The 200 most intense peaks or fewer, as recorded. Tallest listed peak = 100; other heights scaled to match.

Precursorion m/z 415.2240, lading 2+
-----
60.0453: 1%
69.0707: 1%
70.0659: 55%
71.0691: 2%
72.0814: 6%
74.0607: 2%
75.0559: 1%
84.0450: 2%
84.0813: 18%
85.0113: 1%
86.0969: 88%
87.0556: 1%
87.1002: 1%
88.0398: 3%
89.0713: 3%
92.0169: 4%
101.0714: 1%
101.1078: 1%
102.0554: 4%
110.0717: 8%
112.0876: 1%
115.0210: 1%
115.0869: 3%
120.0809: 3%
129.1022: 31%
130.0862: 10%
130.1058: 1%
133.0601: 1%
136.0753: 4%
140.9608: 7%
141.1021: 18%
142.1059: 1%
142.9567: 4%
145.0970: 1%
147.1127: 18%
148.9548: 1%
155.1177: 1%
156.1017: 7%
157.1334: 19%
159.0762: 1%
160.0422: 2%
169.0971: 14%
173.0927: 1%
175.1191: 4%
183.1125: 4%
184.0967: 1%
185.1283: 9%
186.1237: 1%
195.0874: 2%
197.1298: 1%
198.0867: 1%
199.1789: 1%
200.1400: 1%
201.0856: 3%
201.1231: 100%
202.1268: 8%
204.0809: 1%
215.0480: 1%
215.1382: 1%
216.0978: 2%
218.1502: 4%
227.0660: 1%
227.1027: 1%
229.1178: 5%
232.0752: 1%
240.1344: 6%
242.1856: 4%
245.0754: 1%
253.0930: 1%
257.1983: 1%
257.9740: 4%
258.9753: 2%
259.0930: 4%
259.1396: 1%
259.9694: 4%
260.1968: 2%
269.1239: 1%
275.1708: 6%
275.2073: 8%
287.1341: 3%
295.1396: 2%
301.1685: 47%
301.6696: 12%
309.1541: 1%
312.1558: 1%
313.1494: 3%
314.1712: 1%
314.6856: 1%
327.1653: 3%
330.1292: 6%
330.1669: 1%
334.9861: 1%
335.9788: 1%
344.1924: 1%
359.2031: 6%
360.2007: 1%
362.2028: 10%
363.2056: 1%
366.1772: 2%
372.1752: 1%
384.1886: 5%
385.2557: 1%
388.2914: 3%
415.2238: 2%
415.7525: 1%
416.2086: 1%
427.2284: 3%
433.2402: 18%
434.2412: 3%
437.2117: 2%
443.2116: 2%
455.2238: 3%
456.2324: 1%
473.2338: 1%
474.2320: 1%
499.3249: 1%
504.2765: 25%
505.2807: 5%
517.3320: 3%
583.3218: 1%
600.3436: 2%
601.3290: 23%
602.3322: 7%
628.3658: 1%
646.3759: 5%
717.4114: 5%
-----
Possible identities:
1. DIPAASGAK (prob. 99%)
Formula: C35H60N10O13
Precursor error: -0.8 ppm
Backbone bonds with an ion: 7 of 8
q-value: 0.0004
Precursor neutral mass: 828.433 Da
Residues whose order the peaks leave open: D1-I2
What each peak is:
* 201.1231 = a2
* 86.0969 = imm(L/I)
* 70.0659 = imm(P)
* 301.1685 = y7²⁺
* 129.1022 = y1-H2O
* 504.2765 = y6
* 601.3290 = y7
* 433.2402 = y5
* 141.1021 = int PA-CO
* 84.0813 = imm(K-NH3)
* 147.1127 = y1
* 169.0971 = int PA
* 301.6696 = y7²⁺ 13C
* 130.0862 = y1-NH3
* 362.2028 = y4
* 202.1268 = a2 13C
* 602.3322 = y7 13C
* 275.1708 = y3
* 240.1344 = int PAA
* 229.1178 = b2
* 505.2807 = y6 13C
* 384.1886 = int PAASG
* 218.1502 = y2
* 88.0398 = a1
* 327.1653 = int PAAS
* 455.2238 = int PAASGA
* 434.2412 = y5 13C
* 287.1341 = int AASG
* 415.2238 = prec²⁺
* 216.0978 = int ASG
* 71.0691 = imm(P) 13C
* 87.1002 = imm(L/I) 13C
* 173.0927 = y4-NH3²⁺
* 363.2056 = y4 13C
* 101.1078 = imm(K)
* 198.0867 = int ASG-H2O
* 142.1059 = int PA-CO 13C
* 583.3218 = y7-H2O
* 344.1924 = y4-H2O
* 159.0762 = int AS
* 200.1400 = y2-H2O
* 130.1058 = y1-H2O 13C
* 60.0453 = imm(S)

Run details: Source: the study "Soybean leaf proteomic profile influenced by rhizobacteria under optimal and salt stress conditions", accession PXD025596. Organism of origin: Glycine max. Recorded for this sample: material: leaf; setting: growth chamber, vermiculite; time: 28 days after planting. The protease here was trypsin. The spectra were recorded on Q Exactive HF.